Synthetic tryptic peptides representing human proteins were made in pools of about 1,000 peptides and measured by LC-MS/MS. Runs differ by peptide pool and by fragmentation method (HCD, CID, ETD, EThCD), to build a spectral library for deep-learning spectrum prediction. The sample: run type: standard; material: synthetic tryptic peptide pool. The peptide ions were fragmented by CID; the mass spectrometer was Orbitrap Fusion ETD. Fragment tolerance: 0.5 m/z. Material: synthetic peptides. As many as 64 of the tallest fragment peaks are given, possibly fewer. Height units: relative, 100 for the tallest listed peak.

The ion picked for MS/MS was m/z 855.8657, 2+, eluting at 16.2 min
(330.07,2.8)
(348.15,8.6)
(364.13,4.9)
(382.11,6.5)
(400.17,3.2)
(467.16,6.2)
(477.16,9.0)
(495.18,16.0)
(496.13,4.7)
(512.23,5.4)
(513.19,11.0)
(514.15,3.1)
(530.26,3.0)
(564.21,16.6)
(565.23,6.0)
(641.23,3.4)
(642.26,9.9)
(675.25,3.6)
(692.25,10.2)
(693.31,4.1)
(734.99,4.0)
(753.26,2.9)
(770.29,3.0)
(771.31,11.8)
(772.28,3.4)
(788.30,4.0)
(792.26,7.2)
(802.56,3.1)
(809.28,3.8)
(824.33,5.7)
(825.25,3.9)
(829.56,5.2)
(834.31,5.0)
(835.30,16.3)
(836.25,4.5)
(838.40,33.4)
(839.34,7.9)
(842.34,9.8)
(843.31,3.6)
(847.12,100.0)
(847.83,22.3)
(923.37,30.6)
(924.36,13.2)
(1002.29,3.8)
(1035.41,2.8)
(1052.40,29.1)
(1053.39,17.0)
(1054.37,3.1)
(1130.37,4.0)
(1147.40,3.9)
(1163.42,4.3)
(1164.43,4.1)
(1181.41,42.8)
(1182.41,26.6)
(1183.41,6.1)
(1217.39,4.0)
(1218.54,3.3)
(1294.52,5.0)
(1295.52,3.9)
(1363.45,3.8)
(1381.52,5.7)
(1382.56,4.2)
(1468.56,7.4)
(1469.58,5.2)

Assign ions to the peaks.
- 348.15: y3+
- 477.16: y4+
- 564.21: y5+
- 692.25: y6+
- 923.37: y8+
- 1052.40: y9+
- 1181.41: y10+
- 1294.52: y11+
- 1381.52: y12+
- 1468.56: y13+
- 330.07: b3+
- 530.26: b5+
- 788.30: b7+
- 1147.40: b10+
- 1363.45: b12+
- 675.25: y6-NH3+
- 834.31: y7-H2O+
- 835.30: y7-NH3+
- 1035.41: y9-NH3+
- 1163.42: y10-H2O+
- 400.17: b4-NH3+
- 512.23: b5-H2O+
- 513.19: b5-NH3+
- 641.23: b6-H2O+
- 642.26: b6-NH3+
- 770.29: b7-H2O+
- 771.31: b7-NH3+
- 842.34: b8-NH3+
- 1002.29: b9-NH3+
- 1130.37: b10-NH3+
- 1217.39: b11-NH3+
- 847.12: prec-H2O++
- 847.83: prec-NH3++
- 514.15: b5-NH3+ 13C
- 565.23: y5+ 13C
- 693.31: y6+ 13C
- 772.28: b7-NH3+ 13C
- 836.25: y7-NH3+ 13C
- 843.31: b8-NH3+ 13C
- 924.36: y8+ 13C
- 1053.39: y9+ 13C
- 1182.41: y10+ 13C
- 1218.54: b11-NH3+ 13C
- 1295.52: y11+ 13C
- 1382.56: y12+ 13C
- 1469.58: y13+ 13C

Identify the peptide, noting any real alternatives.
QNSSIEEAC(+57.02)QSESNK
Confidence: confident, 99%

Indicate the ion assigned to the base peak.
m/z 847.12 represents prec-H2O++, namely the whole peptide after loss of water.

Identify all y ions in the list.
y3, y4, y5, y6, y8, y9, y10, y11, y12 and y13.

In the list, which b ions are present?
b3, b5, b7, b10 and b12.